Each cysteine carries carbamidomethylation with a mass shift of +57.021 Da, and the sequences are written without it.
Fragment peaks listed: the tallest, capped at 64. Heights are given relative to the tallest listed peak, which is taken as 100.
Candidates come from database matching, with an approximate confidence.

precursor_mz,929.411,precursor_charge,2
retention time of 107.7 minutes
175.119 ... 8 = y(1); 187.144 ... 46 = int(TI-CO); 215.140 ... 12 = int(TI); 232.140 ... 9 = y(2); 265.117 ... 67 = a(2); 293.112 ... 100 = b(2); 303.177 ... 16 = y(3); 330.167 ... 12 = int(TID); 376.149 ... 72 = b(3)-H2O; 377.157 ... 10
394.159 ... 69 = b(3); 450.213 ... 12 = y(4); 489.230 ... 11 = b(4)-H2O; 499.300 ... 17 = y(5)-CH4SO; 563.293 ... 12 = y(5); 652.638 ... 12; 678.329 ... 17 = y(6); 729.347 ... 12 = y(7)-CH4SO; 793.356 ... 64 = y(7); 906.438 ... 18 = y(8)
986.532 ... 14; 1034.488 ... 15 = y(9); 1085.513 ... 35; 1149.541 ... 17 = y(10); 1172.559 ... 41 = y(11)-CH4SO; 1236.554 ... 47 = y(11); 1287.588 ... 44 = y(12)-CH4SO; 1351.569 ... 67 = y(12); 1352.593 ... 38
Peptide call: YETIDSDQIDDIM[Oxidation]AGR (near certain)
Formula: C76H120N20O32S; Organism: Pseudomonas aeruginosa; Neutral mass: 1856.807 Da

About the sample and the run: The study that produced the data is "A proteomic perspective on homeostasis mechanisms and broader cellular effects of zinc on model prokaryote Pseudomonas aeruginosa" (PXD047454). Sample from Pseudomonas aeruginosa PAO1. The protease used was trypsin. The peptides were measured on Q Exactive.